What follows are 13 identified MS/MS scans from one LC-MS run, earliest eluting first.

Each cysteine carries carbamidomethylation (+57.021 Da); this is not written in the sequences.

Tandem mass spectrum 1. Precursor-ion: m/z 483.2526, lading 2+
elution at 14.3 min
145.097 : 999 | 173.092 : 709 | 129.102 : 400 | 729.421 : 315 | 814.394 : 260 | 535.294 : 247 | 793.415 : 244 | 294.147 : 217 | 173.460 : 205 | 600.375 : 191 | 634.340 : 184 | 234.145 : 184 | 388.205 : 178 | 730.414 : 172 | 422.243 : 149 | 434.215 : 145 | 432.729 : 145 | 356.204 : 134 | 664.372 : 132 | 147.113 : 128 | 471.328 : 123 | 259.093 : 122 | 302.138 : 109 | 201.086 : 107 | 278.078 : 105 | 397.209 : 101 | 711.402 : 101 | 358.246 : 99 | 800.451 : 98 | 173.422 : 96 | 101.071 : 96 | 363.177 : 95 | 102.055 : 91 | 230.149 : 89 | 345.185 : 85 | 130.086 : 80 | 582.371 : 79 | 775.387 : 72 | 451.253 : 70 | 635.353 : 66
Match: TAEEIKM[+15.9949]K - 0.99
Molecular formula: C40H72N10O15S
Calculated monoisotopic mass: 964.4899 Da
Precursor error: +0.7 ppm
Intensity explained: 63%
Organism: Fusobacterium nucleatum
Neutral mass: 964.491 Da
Order taken from the database: E4-I5
Peak annotations:
145.097 : 999 a2 | 173.092 : 709 b2 | 129.102 : 400 y1-H2O | 729.421 : 315 none | 814.394 : 260 none | 535.294 : 247 none | 793.415 : 244 y6 | 294.147 : 217 y2 | 173.460 : 205 none | 600.375 : 191 y5-CH4SO | 634.340 : 184 none | 234.145 : 184 none | 388.205 : 178 y6-H2O 2+ | 730.414 : 172 none | 422.243 : 149 y3 | 434.215 : 145 none | 432.729 : 145 y7 2+ | 356.204 : 134 none | 664.372 : 132 y5 | 147.113 : 128 y1 | 471.328 : 123 y4-CH4SO | 259.093 : 122 int EE | 302.138 : 109 b3 | 201.086 : 107 int AE | 278.078 : 105 none | 397.209 : 101 y6 2+ | 711.402 : 101 none | 358.246 : 99 y3-CH4SO | 800.451 : 98 y7-CH4SO | 173.422 : 96 none | 101.071 : 96 none | 363.177 : 95 none | 102.055 : 91 E immonium | 230.149 : 89 y2-CH4SO | 345.185 : 85 none | 130.086 : 80 y1-NH3 | 582.371 : 79 none | 775.387 : 72 none | 451.253 : 70 parent-CH4SO 2+ | 635.353 : 66 none

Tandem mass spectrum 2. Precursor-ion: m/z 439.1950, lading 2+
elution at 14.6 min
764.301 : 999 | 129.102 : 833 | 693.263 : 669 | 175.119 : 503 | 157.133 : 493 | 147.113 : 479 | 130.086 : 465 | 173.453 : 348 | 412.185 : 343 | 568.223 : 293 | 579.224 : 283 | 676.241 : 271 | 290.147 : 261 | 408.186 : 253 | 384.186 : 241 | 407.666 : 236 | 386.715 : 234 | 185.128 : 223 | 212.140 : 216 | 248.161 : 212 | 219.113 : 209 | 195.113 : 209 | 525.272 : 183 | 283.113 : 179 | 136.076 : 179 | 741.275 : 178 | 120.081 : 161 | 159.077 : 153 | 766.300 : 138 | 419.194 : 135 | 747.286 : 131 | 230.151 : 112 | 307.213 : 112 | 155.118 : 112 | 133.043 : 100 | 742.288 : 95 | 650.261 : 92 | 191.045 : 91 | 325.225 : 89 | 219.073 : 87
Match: IANCEDR - 0.99
Molecular formula: C33H56N12O14S
Calculated monoisotopic mass: 876.3760 Da
Precursor error: -0.6 ppm
Intensity explained: 38%
Organism: Fusobacterium nucleatum
Neutral mass: 876.375 Da
Order taken from the database: none
Peak annotations:
764.301 : 999 y6 | 129.102 : 833 none | 693.263 : 669 y5 | 175.119 : 503 y1 | 157.133 : 493 a2 | 147.113 : 479 none | 130.086 : 465 none | 173.453 : 348 none | 412.185 : 343 none | 568.223 : 293 none | 579.224 : 283 y4 | 676.241 : 271 y5-NH3 | 290.147 : 261 y2 | 408.186 : 253 none | 384.186 : 241 none | 407.666 : 236 none | 386.715 : 234 none | 185.128 : 223 b2 | 212.140 : 216 none | 248.161 : 212 none | 219.113 : 209 none | 195.113 : 209 none | 525.272 : 183 none | 283.113 : 179 none | 136.076 : 179 none | 741.275 : 178 none | 120.081 : 161 none | 159.077 : 153 none | 766.300 : 138 none | 419.194 : 135 y3 | 747.286 : 131 y6-NH3 | 230.151 : 112 none | 307.213 : 112 none | 155.118 : 112 none | 133.043 : 100 C(cam) immonium | 742.288 : 95 none | 650.261 : 92 none | 191.045 : 91 none | 325.225 : 89 none | 219.073 : 87 none

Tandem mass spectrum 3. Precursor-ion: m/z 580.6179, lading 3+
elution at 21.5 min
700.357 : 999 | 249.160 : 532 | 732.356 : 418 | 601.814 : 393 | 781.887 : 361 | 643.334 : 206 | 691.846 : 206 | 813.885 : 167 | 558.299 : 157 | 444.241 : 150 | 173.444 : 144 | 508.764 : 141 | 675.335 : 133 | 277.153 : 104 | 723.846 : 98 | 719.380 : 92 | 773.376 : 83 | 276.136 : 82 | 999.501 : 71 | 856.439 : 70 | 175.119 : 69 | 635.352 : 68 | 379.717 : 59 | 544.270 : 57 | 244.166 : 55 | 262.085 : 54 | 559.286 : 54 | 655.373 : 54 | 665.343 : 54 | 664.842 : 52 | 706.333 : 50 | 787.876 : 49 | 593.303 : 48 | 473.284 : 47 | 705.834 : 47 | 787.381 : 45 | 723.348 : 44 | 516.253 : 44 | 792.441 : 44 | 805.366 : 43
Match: LYNM[+15.9949]SVEEREQLGR - 0.99
Molecular formula: C72H118N22O26S
Calculated monoisotopic mass: 1738.8308 Da
Precursor error: +0.6 ppm
Intensity explained: 78%
Organism: Fusobacterium nucleatum
Neutral mass: 1738.832 Da
Order taken from the database: R9-E10, Q11-G13
Peak annotations:
700.357 : 999 y12-CH4SO 2+ | 249.160 : 532 a2 | 732.356 : 418 y12 2+ | 601.814 : 393 y10 2+ | 781.887 : 361 y13-CH4SO 2+ | 643.334 : 206 y11-CH4SO 2+ | 691.846 : 206 none | 813.885 : 167 y13 2+ | 558.299 : 157 y9 2+ | 444.241 : 150 y7 2+ | 173.444 : 144 none | 508.764 : 141 y8 2+ | 675.335 : 133 y11 2+ | 277.153 : 104 b2 | 723.846 : 98 y12-NH3 2+ | 719.380 : 92 none | 773.376 : 83 none | 276.136 : 82 none | 999.501 : 71 y8-NH3 | 856.439 : 70 none | 175.119 : 69 y1 | 635.352 : 68 none | 379.717 : 59 y6 2+ | 544.270 : 57 none | 244.166 : 55 none | 262.085 : 54 int NM[+15.9949] | 559.286 : 54 parent-CH4SO 3+ | 655.373 : 54 none | 665.343 : 54 none | 664.842 : 52 none | 706.333 : 50 b6-H2O | 787.876 : 49 none | 593.303 : 48 y10-NH3 2+ | 473.284 : 47 y4 | 705.834 : 47 none | 787.381 : 45 none | 723.348 : 44 y12-H2O 2+ | 516.253 : 44 none | 792.441 : 44 none | 805.366 : 43 y13-NH3 2+

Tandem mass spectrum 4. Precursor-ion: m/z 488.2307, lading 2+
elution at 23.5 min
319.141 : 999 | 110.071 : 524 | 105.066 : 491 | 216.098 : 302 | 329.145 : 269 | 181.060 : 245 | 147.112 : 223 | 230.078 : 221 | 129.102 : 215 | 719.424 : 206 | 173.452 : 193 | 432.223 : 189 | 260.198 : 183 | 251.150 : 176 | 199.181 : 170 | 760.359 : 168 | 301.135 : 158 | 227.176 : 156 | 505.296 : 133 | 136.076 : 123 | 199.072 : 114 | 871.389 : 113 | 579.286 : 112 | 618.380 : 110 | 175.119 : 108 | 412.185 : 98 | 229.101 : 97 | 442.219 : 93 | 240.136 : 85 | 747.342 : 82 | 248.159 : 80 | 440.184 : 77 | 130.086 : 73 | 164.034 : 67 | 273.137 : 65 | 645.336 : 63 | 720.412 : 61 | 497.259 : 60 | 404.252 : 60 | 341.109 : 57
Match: SQDNVIHY - 0.95
Molecular formula: C42H62N12O15
Calculated monoisotopic mass: 974.4458 Da
Precursor error: +1.1 ppm
Intensity explained: 41%
Organism: Fusobacterium nucleatum
Neutral mass: 974.447 Da
Order taken from the database: S1-Q2, N4-V5, H7-Y8
Peak annotations:
319.141 : 999 y2 | 110.071 : 524 H immonium | 105.066 : 491 none | 216.098 : 302 b2 | 329.145 : 269 int DNV | 181.060 : 245 none | 147.112 : 223 none | 230.078 : 221 none | 129.102 : 215 none | 719.424 : 206 none | 173.452 : 193 none | 432.223 : 189 y3 | 260.198 : 183 none | 251.150 : 176 none | 199.181 : 170 none | 760.359 : 168 y6 | 301.135 : 158 none | 227.176 : 156 none | 505.296 : 133 none | 136.076 : 123 Y immonium | 199.072 : 114 b2-NH3 | 871.389 : 113 y7-NH3 | 579.286 : 112 none | 618.380 : 110 none | 175.119 : 108 none | 412.185 : 98 none | 229.101 : 97 none | 442.219 : 93 none | 240.136 : 85 none | 747.342 : 82 none | 248.159 : 80 none | 440.184 : 77 none | 130.086 : 73 none | 164.034 : 67 none | 273.137 : 65 none | 645.336 : 63 y5 | 720.412 : 61 none | 497.259 : 60 none | 404.252 : 60 none | 341.109 : 57 none

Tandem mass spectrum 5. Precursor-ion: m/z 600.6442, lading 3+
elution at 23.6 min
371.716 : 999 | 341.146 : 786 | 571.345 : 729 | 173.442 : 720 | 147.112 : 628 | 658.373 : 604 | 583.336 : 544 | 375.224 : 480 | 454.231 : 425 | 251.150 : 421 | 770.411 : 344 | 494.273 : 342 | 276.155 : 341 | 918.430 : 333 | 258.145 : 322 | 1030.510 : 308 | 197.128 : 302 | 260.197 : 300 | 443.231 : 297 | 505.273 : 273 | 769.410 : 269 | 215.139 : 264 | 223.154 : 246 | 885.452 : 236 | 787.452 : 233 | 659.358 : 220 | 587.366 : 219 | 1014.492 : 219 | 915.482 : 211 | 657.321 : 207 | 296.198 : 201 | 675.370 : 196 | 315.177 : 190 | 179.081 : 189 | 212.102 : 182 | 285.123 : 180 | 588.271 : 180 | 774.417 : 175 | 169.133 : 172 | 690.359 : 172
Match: HLKDYLDEQSPVVEK - 0.99
Molecular formula: C80H126N20O27
Calculated monoisotopic mass: 1798.9101 Da
Precursor error: +0.4 ppm
Intensity explained: 49%
Organism: Fusobacterium nucleatum
Neutral mass: 1798.911 Da
Order taken from the database: H1-L2, K3-D4, Y5-L6, P11-V12
Peak annotations:
371.716 : 999 none | 341.146 : 786 none | 571.345 : 729 y5 | 173.442 : 720 none | 147.112 : 628 y1 | 658.373 : 604 y6 | 583.336 : 544 none | 375.224 : 480 y3 | 454.231 : 425 none | 251.150 : 421 b2 | 770.411 : 344 b6 | 494.273 : 342 b4 | 276.155 : 341 y2 | 918.430 : 333 none | 258.145 : 322 y2-H2O | 1030.510 : 308 y9 | 197.128 : 302 int PV | 260.197 : 300 none | 443.231 : 297 b7 2+ | 505.273 : 273 none | 769.410 : 269 y7-NH3 | 215.139 : 264 none | 223.154 : 246 a2 | 885.452 : 236 b7 | 787.452 : 233 none | 659.358 : 220 none | 587.366 : 219 none | 1014.492 : 219 b8 | 915.482 : 211 y8 | 657.321 : 207 none | 296.198 : 201 int PVV | 675.370 : 196 none | 315.177 : 190 none | 179.081 : 189 none | 212.102 : 182 none | 285.123 : 180 none | 588.271 : 180 none | 774.417 : 175 none | 169.133 : 172 int PV-CO | 690.359 : 172 none

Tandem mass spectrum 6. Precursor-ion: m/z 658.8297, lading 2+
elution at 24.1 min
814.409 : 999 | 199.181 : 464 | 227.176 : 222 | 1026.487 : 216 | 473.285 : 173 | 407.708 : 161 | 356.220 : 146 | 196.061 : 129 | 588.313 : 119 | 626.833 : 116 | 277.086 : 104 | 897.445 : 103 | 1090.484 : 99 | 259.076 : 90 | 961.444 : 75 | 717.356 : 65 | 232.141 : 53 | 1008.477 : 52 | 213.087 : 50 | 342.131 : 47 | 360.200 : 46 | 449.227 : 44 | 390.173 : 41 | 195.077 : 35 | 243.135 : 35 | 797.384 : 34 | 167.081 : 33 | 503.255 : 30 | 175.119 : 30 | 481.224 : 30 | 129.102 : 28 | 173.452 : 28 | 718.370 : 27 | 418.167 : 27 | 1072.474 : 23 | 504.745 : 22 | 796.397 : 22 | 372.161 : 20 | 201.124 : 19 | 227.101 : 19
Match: LIEM[+15.9949]PEDLQGR - 0.99
Molecular formula: C55H93N15O20S
Calculated monoisotopic mass: 1315.6442 Da
Precursor error: +0.5 ppm
Intensity explained: 89%
Organism: Fusobacterium nucleatum
Neutral mass: 1315.645 Da
Order taken from the database: none
Peak annotations:
814.409 : 999 y7 | 199.181 : 464 a2 | 227.176 : 222 b2 | 1026.487 : 216 y9-CH4SO | 473.285 : 173 y4 | 407.708 : 161 y7 2+ | 356.220 : 146 b3 | 196.061 : 129 none | 588.313 : 119 y5 | 626.833 : 116 parent-CH4SO 2+ | 277.086 : 104 int EM[+15.9949] | 897.445 : 103 y8-CH4SO | 1090.484 : 99 y9 | 259.076 : 90 int EM[+15.9949]-H2O | 961.444 : 75 y8 | 717.356 : 65 y6 | 232.141 : 53 y2 | 1008.477 : 52 none | 213.087 : 50 none | 342.131 : 47 int PED | 360.200 : 46 y3 | 449.227 : 44 y8-CH4SO 2+ | 390.173 : 41 int IEM[+15.9949] | 195.077 : 35 none | 243.135 : 35 int IE | 797.384 : 34 y7-NH3 | 167.081 : 33 none | 503.255 : 30 b4 | 175.119 : 30 y1 | 481.224 : 30 y8 2+ | 129.102 : 28 none | 173.452 : 28 none | 718.370 : 27 none | 418.167 : 27 none | 1072.474 : 23 y9-H2O | 504.745 : 22 none | 796.397 : 22 y7-H2O | 372.161 : 20 int IEM[+15.9949]-H2O | 201.124 : 19 none | 227.101 : 19 int PE

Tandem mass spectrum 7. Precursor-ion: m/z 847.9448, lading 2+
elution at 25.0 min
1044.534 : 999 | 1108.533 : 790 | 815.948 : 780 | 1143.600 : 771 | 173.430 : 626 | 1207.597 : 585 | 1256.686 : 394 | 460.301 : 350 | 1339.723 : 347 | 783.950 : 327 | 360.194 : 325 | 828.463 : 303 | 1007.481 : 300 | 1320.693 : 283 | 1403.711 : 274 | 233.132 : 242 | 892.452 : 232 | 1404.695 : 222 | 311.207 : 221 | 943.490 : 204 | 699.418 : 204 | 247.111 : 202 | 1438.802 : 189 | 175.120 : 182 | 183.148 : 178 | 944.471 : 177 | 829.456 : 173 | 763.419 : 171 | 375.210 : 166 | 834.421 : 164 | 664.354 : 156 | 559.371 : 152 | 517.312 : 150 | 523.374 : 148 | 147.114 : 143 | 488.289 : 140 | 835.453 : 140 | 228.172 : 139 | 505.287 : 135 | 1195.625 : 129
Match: KVM[+15.9949]IVTDEVM[+15.9949]TQLR - 0.99
Molecular formula: C71H127N19O24S2
Calculated monoisotopic mass: 1693.8743 Da
Precursor error: +0.5 ppm
Intensity explained: 66%
Organism: Fusobacterium nucleatum
Neutral mass: 1693.875 Da
Order taken from the database: K1-V2, T11-L13
Peak annotations:
1044.534 : 999 y9-CH4SO | 1108.533 : 790 y9 | 815.948 : 780 parent-CH4SO 2+ | 1143.600 : 771 y10-CH4SO | 173.430 : 626 none | 1207.597 : 585 y10 | 1256.686 : 394 y11-CH4SO | 460.301 : 350 a4 | 1339.723 : 347 none | 783.950 : 327 none | 360.194 : 325 int VM[+15.9949]I | 828.463 : 303 y7-CH4SO | 1007.481 : 300 y8 | 1320.693 : 283 y11 | 1403.711 : 274 none | 233.132 : 242 none | 892.452 : 232 y7 | 1404.695 : 222 none | 311.207 : 221 b3-CH4SO | 943.490 : 204 y8-CH4SO | 699.418 : 204 y6-CH4SO | 247.111 : 202 none | 1438.802 : 189 none | 175.120 : 182 y1 | 183.148 : 178 none | 944.471 : 177 none | 829.456 : 173 none | 763.419 : 171 y6 | 375.210 : 166 b3 | 834.421 : 164 none | 664.354 : 156 y5 | 559.371 : 152 none | 517.312 : 150 y4 | 523.374 : 148 none | 147.114 : 143 none | 488.289 : 140 b4 | 835.453 : 140 none | 228.172 : 139 b2 | 505.287 : 135 none | 1195.625 : 129 none

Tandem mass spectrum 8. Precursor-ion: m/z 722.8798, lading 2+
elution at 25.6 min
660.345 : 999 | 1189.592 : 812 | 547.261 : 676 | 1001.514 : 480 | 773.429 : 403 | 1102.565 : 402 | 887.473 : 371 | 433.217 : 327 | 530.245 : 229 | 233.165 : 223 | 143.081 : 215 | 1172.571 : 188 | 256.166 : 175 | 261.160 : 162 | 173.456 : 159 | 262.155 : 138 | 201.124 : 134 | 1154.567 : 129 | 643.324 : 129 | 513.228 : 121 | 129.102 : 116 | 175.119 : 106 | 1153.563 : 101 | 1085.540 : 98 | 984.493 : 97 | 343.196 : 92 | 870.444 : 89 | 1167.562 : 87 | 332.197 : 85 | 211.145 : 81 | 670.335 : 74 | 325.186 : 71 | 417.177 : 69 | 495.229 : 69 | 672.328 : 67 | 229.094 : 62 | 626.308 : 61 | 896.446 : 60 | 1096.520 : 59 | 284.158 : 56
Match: AAISTNNLLNGNSR - 0.99
Molecular formula: C58H101N21O22
Calculated monoisotopic mass: 1443.7430 Da
Precursor error: +1.4 ppm
Intensity explained: 77%
Organism: Fusobacterium nucleatum
Neutral mass: 1443.745 Da
Order taken from the database: G11-N12
Peak annotations:
660.345 : 999 y6 | 1189.592 : 812 y11 | 547.261 : 676 y5 | 1001.514 : 480 y9 | 773.429 : 403 y7 | 1102.565 : 402 y10 | 887.473 : 371 y8 | 433.217 : 327 y4 | 530.245 : 229 none | 233.165 : 223 none | 143.081 : 215 b2 | 1172.571 : 188 y11-NH3 | 256.166 : 175 b3 | 261.160 : 162 none | 173.456 : 159 none | 262.155 : 138 y2 | 201.124 : 134 int IS | 1154.567 : 129 none | 643.324 : 129 y6-NH3 | 513.228 : 121 none | 129.102 : 116 none | 175.119 : 106 y1 | 1153.563 : 101 none | 1085.540 : 98 y10-NH3 | 984.493 : 97 y9-NH3 | 343.196 : 92 b4 | 870.444 : 89 y8-NH3 | 1167.562 : 87 none | 332.197 : 85 none | 211.145 : 81 none | 670.335 : 74 none | 325.186 : 71 b4-H2O | 417.177 : 69 int STNN | 495.229 : 69 none | 672.328 : 67 b7 | 229.094 : 62 int NN | 626.308 : 61 none | 896.446 : 60 none | 1096.520 : 59 none | 284.158 : 56 none

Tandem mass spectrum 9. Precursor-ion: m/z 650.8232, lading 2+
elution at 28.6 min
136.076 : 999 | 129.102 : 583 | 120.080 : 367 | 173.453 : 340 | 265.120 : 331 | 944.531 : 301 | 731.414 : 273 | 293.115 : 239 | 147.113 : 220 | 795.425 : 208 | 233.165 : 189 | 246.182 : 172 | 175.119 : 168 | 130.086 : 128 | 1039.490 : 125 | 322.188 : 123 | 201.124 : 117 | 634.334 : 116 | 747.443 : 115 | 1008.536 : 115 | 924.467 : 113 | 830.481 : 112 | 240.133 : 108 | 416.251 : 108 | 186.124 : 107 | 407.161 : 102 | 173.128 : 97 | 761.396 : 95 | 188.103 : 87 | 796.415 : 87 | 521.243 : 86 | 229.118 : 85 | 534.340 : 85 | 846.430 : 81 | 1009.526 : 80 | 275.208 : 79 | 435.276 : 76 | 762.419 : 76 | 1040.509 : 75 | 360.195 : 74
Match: YENVNM[+15.9949]VIFR - 0.99
Molecular formula: C58H89N15O17S
Calculated monoisotopic mass: 1299.6282 Da
Precursor error: +2.8 ppm
Intensity explained: 45%
Organism: Fusobacterium nucleatum
Neutral mass: 1299.632 Da
Order taken from the database: Y1-E2, N5-M6
Peak annotations:
136.076 : 999 Y immonium | 129.102 : 583 none | 120.080 : 367 F immonium | 173.453 : 340 none | 265.120 : 331 a2 | 944.531 : 301 y8-CH4SO | 731.414 : 273 none | 293.115 : 239 b2 | 147.113 : 220 none | 795.425 : 208 y6 | 233.165 : 189 none | 246.182 : 172 none | 175.119 : 168 y1 | 130.086 : 128 none | 1039.490 : 125 none | 322.188 : 123 y2 | 201.124 : 117 none | 634.334 : 116 none | 747.443 : 115 none | 1008.536 : 115 y8 | 924.467 : 113 none | 830.481 : 112 none | 240.133 : 108 none | 416.251 : 108 none | 186.124 : 107 none | 407.161 : 102 b3 | 173.128 : 97 none | 761.396 : 95 none | 188.103 : 87 none | 796.415 : 87 none | 521.243 : 86 none | 229.118 : 85 none | 534.340 : 85 y4 | 846.430 : 81 none | 1009.526 : 80 none | 275.208 : 79 none | 435.276 : 76 y3 | 762.419 : 76 none | 1040.509 : 75 none | 360.195 : 74 int M[+15.9949]VI

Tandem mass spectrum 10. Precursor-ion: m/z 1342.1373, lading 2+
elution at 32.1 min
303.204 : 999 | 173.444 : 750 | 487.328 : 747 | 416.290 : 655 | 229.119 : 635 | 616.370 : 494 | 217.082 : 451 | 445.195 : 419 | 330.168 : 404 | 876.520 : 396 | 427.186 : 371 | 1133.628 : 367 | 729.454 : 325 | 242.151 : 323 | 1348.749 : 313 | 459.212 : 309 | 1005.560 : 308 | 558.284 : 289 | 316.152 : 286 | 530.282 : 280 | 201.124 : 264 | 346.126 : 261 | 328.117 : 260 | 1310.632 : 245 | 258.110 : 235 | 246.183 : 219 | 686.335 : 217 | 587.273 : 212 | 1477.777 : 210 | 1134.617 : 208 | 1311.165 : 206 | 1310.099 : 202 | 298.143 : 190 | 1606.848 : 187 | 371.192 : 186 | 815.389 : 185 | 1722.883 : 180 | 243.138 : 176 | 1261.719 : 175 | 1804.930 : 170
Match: VESELQEM[+15.9949]DEESKQEFLEALGVK - 0.99
Molecular formula: C114H183N27O45S
Calculated monoisotopic mass: 2682.2582 Da
Precursor error: +0.7 ppm
Intensity explained: 82%
Organism: Fusobacterium nucleatum
Neutral mass: 2682.260 Da
Order taken from the database: V1-E2, M8-D9, V22-K23
Peak annotations:
303.204 : 999 y3 | 173.444 : 750 none | 487.328 : 747 y5 | 416.290 : 655 y4 | 229.119 : 635 b2 | 616.370 : 494 y6 | 217.082 : 451 int ES | 445.195 : 419 b4 | 330.168 : 404 int SEL | 876.520 : 396 y8 | 427.186 : 371 b4-H2O | 1133.628 : 367 y10 | 729.454 : 325 y7 | 242.151 : 323 int LQ | 1348.749 : 313 y12 | 459.212 : 309 int ESEL | 1005.560 : 308 y9 | 558.284 : 289 b5 | 316.152 : 286 b3 | 530.282 : 280 a5 | 201.124 : 264 a2 | 346.126 : 261 int ESE | 328.117 : 260 int ESE-H2O | 1310.632 : 245 none | 258.110 : 235 int QE | 246.183 : 219 y2 | 686.335 : 217 b6 | 587.273 : 212 none | 1477.777 : 210 y13 | 1134.617 : 208 none | 1311.165 : 206 none | 1310.099 : 202 none | 298.143 : 190 b3-H2O | 1606.848 : 187 y14 | 371.192 : 186 int ELQ | 815.389 : 185 b7 | 1722.883 : 180 none | 243.138 : 176 none | 1261.719 : 175 y11 | 1804.930 : 170 none

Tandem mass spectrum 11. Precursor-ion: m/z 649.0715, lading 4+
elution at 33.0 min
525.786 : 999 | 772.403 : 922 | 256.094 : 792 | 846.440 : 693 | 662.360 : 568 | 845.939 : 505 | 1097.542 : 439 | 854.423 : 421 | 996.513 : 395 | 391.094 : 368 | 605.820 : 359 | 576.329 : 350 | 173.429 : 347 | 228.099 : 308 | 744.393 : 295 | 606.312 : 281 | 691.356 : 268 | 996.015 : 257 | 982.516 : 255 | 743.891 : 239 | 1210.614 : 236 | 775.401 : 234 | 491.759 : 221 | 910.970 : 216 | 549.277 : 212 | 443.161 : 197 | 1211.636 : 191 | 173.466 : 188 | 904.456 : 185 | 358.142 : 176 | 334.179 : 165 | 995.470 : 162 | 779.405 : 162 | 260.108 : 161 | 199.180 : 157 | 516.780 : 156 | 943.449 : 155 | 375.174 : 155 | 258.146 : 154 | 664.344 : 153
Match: VCDDLGIEHYILDVRDEFKEK - 0.90
Molecular formula: C114H177N29O38S
Calculated monoisotopic mass: 2592.2530 Da
Precursor error: +1.5 ppm
Intensity explained: 32%
Organism: Fusobacterium nucleatum
Neutral mass: 2592.257 Da
Order taken from the database: V1-C2, D3-L5, G6-I7, H9-D13, V14-K21
Peak annotations:
525.786 : 999 y8 2+ | 772.403 : 922 none | 256.094 : 792 none | 846.440 : 693 y13 2+ | 662.360 : 568 y5-H2O | 845.939 : 505 none | 1097.542 : 439 none | 854.423 : 421 none | 996.513 : 395 y16 2+ isotope | 391.094 : 368 int CDD | 605.820 : 359 none | 576.329 : 350 none | 173.429 : 347 none | 228.099 : 308 none | 744.393 : 295 none | 606.312 : 281 none | 691.356 : 268 none | 996.015 : 257 y16 2+ | 982.516 : 255 none | 743.891 : 239 none | 1210.614 : 236 none | 775.401 : 234 none | 491.759 : 221 none | 910.970 : 216 y14 2+ | 549.277 : 212 none | 443.161 : 197 none | 1211.636 : 191 none | 173.466 : 188 none | 904.456 : 185 none | 358.142 : 176 none | 334.179 : 165 none | 995.470 : 162 none | 779.405 : 162 none | 260.108 : 161 b2 | 199.180 : 157 none | 516.780 : 156 y8-H2O 2+ | 943.449 : 155 none | 375.174 : 155 none | 258.146 : 154 y2-H2O | 664.344 : 153 y16 3+

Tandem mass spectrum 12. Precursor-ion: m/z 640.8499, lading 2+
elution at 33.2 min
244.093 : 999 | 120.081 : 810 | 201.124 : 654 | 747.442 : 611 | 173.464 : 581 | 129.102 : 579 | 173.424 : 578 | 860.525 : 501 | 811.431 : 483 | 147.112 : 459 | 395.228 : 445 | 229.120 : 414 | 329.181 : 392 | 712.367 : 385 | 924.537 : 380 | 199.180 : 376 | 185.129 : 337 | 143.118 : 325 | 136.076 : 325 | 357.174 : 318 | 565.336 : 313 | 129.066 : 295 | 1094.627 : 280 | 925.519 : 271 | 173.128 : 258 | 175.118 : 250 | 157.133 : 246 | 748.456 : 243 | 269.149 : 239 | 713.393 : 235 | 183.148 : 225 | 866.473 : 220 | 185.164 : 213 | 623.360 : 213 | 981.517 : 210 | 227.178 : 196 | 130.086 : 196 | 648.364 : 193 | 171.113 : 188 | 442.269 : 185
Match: GADILVM[+15.9949]GLTFK - 0.99
Molecular formula: C58H97N13O17S
Calculated monoisotopic mass: 1279.6846 Da
Precursor error: +0.5 ppm
Intensity explained: 46%
Organism: Fusobacterium nucleatum
Neutral mass: 1279.685 Da
Order taken from the database: G1-A2, G8-L9, T10-F11
Peak annotations:
244.093 : 999 b3 | 120.081 : 810 F immonium | 201.124 : 654 none | 747.442 : 611 y7-CH4SO | 173.464 : 581 none | 129.102 : 579 y1-H2O | 173.424 : 578 none | 860.525 : 501 y8-CH4SO | 811.431 : 483 y7 | 147.112 : 459 y1 | 395.228 : 445 y3 | 229.120 : 414 none | 329.181 : 392 a4 | 712.367 : 385 y6 | 924.537 : 380 none | 199.180 : 376 none | 185.129 : 337 none | 143.118 : 325 none | 136.076 : 325 none | 357.174 : 318 b4 | 565.336 : 313 y5 | 129.066 : 295 b2 | 1094.627 : 280 none | 925.519 : 271 none | 173.128 : 258 none | 175.118 : 250 none | 157.133 : 246 none | 748.456 : 243 none | 269.149 : 239 none | 713.393 : 235 none | 183.148 : 225 none | 866.473 : 220 none | 185.164 : 213 none | 623.360 : 213 none | 981.517 : 210 none | 227.178 : 196 none | 130.086 : 196 y1-NH3 | 648.364 : 193 none | 171.113 : 188 none | 442.269 : 185 none

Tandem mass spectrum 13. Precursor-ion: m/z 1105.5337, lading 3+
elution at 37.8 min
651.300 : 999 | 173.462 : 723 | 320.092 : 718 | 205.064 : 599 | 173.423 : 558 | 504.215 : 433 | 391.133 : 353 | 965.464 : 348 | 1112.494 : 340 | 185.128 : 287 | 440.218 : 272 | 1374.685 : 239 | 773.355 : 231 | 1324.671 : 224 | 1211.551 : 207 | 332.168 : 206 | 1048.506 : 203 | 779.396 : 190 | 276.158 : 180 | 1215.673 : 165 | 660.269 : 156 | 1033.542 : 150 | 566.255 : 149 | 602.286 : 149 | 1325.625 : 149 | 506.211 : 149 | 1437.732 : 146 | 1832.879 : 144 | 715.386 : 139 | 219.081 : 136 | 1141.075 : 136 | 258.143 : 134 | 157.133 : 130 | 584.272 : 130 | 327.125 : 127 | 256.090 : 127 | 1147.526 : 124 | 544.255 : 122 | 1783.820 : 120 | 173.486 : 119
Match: IAM[+15.9949]GDPTASSSAIAELTNMLLVM[+15.9949]GEKPYDEK - 0.90
Molecular formula: C141H232N34O51S3
Calculated monoisotopic mass: 3313.5768 Da
Precursor error: +0.8 ppm
Intensity explained: 61%
Organism: Fusobacterium nucleatum
Neutral mass: 3313.579 Da
Order taken from the database: I1-A2, G4-D5, P6-A8, A12-M19, G24-E25, P27-D29, E30-K31
Peak annotations:
651.300 : 999 y5 | 173.462 : 723 none | 320.092 : 718 int M[+15.9949]GD | 205.064 : 599 int M[+15.9949]G | 173.423 : 558 none | 504.215 : 433 b5 | 391.133 : 353 int AM[+15.9949]GD | 965.464 : 348 y8 | 1112.494 : 340 y9 | 185.128 : 287 b2 | 440.218 : 272 b5-CH4SO | 1374.685 : 239 none | 773.355 : 231 b8 | 1324.671 : 224 y11 | 1211.551 : 207 y10 | 332.168 : 206 b3 | 1048.506 : 203 none | 779.396 : 190 y6 | 276.158 : 180 y2 | 1215.673 : 165 none | 660.269 : 156 none | 1033.542 : 150 none | 566.255 : 149 none | 602.286 : 149 none | 1325.625 : 149 none | 506.211 : 149 none | 1437.732 : 146 y12 | 1832.879 : 144 none | 715.386 : 139 none | 219.081 : 136 int AM[+15.9949] | 1141.075 : 136 y20 2+ | 258.143 : 134 y2-H2O | 157.133 : 130 a2 | 584.272 : 130 none | 327.125 : 127 none | 256.090 : 127 none | 1147.526 : 124 none | 544.255 : 122 none | 1783.820 : 120 none | 173.486 : 119 none

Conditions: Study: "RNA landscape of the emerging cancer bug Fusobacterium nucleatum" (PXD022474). The sample comes from Fusobacterium nucleatum subsp. nucleatum ATCC 23726. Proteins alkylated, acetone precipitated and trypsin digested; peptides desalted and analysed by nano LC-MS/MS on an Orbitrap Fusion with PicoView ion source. Sample details: strain: ATCC 23726. The proteins underwent trypsin digestion. Spectra were recorded on Orbitrap Fusion using HCD fragmentation.